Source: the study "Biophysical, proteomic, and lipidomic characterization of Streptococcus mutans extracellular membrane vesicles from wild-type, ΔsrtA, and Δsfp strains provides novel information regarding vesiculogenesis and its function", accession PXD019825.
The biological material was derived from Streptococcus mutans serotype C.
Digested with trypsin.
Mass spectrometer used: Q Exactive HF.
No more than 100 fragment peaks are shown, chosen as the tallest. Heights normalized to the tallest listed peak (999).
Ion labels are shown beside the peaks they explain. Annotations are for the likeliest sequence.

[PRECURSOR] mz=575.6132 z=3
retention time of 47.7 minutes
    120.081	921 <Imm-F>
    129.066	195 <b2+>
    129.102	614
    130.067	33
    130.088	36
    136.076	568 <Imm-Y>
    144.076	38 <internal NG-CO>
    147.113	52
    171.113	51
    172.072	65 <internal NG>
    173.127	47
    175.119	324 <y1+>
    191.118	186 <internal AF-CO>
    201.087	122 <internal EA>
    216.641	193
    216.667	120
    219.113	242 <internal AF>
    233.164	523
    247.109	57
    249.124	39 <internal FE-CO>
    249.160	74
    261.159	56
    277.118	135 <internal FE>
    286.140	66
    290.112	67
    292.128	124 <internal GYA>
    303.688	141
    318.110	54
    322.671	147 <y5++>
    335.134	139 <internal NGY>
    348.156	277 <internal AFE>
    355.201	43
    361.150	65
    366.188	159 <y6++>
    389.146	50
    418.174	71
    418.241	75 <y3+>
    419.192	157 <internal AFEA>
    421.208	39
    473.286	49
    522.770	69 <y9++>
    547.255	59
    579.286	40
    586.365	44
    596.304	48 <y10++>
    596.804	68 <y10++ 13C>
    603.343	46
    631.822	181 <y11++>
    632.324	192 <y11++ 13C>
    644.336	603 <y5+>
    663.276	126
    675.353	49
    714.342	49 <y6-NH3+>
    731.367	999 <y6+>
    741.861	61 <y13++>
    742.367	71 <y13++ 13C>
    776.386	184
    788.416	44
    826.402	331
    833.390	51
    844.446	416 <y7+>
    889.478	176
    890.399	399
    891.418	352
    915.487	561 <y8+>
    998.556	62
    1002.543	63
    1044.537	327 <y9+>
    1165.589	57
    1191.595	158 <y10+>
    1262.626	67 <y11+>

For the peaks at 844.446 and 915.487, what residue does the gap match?
It works out to 71.041, which fits alanine (A) (residue mass 71.037).

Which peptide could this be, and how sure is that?
GANGYAFEAISPEKDR
Assignment confidence: 99%
Alternatives: none in contention